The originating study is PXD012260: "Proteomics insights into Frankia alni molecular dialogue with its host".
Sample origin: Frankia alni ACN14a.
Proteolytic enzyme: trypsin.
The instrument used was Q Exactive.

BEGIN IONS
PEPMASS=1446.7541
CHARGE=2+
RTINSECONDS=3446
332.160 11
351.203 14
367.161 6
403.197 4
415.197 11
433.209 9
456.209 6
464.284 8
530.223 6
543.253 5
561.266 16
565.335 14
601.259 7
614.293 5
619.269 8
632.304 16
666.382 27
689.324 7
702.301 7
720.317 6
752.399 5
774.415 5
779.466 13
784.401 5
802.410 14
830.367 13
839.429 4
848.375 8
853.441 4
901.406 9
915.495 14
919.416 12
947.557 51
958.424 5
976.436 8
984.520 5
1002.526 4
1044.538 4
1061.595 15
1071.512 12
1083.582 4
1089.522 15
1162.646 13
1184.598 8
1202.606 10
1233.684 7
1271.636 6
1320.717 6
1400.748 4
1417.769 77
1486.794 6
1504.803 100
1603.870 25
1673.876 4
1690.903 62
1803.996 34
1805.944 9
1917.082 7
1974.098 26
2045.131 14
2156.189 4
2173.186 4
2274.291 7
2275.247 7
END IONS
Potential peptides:
1. ASEPAYTQAGLLSVSPSATNPALTTLGFK (99%)
Formula: C129H206N32O43 | Theoretical neutral mass: 2891.4917 Da | Precursor error: +0.7 ppm | Cleavages seen: 21 of 28 | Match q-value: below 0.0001 | From protein: Branched-chain amino acid ABC transporter (FRAAL0725, Q0RSR2) | Residues: 103-131 | Species: Frankia alni | Residues whose order the peaks leave open: A1-A5, P21-A22, G27-K29
Identified fragments: y(15) = 1504.80; y(14) = 1417.77; y(17) = 1690.90; y(9) = 947.56; y(18) = 1804.00; y(6) = 666.38; y(20) = 1974.10; y(16) = 1603.87; int(PAYTQA) = 632.30; int(PAYTQ) = 561.27; y(10) = 1061.60; b(11) = 1089.52; y(5) = 565.34; y(21) = 2045.13; y(3) = 351.20; y(7) = 779.47; b(8)-H2O = 830.37; y(11) = 1162.65; b(9) = 919.42; b(11)-H2O = 1071.51; int(PAY) = 332.16; b(12) = 1202.61; b(9)-H2O = 901.41; int(PAYT) = 433.21; b(12)-H2O = 1184.60; b(10) = 976.44; y(4) = 464.28; b(8) = 848.38; b(6) = 619.27; b(6)-H2O = 601.26; y(12) = 1233.68; y(19) = 1917.08; b(4)-H2O = 367.16; b(13)-H2O = 1271.64; y(15)-H2O = 1486.79; b(7) = 720.32; b(5) = 456.21; y(13) = 1320.72; b(10)-H2O = 958.42; y(17)-NH3 = 1673.88; y(22) = 2173.19; y(14)-NH3 = 1400.75